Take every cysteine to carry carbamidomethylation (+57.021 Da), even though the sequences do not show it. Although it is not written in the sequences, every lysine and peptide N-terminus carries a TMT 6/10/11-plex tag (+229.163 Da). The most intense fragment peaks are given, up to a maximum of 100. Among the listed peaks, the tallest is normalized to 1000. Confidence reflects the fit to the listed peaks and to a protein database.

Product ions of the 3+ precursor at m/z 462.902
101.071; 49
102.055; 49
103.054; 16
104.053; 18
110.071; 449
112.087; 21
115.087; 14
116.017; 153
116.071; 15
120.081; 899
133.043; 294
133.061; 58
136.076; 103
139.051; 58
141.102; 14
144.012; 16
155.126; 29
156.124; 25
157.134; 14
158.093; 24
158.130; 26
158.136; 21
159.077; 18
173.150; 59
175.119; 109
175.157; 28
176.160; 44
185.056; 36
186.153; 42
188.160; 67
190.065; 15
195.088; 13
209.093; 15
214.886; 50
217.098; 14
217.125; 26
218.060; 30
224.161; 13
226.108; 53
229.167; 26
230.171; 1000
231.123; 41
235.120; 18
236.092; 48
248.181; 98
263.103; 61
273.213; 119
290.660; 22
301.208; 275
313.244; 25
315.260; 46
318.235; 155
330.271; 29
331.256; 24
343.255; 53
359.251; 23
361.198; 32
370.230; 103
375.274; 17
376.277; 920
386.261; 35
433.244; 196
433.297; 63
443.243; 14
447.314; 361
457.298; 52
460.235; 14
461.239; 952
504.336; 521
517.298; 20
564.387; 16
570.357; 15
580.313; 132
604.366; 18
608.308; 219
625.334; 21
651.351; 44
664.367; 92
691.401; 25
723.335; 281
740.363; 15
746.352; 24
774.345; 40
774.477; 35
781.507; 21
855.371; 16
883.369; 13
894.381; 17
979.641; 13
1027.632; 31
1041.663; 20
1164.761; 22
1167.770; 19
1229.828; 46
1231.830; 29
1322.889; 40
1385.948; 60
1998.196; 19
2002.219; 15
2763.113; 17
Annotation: 376.28 = y1, 447.31 = y2, 224.16 = y2(2+), 504.34 = y3, 664.37 = y4, 301.21 = b1, 461.24 = b2, 608.31 = b3, 723.34 = b4, 883.37 = b5, 359.25 = y1-NH3, 273.21 = a1, 433.24 = a2, 580.31 = a3, 855.37 = a5, 190.07 = internal CG-CO, 218.06 = internal CG, 263.10 = internal FD, 120.08 = imm F, 133.04 = imm C(cam), 230.17 = intact tag
What it could be:
1. ACFDCGAK	secure, 99%
Elemental formula: C53[13C]8H97N13[15N]2O17S2
Intensity explained: 66%
Cleavages seen: 7 of 7
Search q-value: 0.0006
Order not fixed by the main ion series: none

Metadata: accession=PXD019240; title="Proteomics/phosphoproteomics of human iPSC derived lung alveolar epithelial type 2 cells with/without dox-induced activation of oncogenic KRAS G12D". Derived from Homo sapiens. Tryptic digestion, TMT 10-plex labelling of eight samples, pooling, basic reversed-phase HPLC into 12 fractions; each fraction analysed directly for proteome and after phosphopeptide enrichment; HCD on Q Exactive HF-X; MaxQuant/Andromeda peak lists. Experimental condition: strain: iPSC line with NKX2-1 GFP and SFTPC tdTomato reporters; material: iPSC-derived alveolar epithelial type 2 cells; genotype: doxycycline-inducible KRAS G12D in AAVS1; extract: whole proteome; tmt mix: doxycycline vs vehicle. Peptides were produced with trypsin as the protease. Measurements were performed with Q Exactive HF-X as the instrument. Note that fragments of known charge are reported as if singly charged.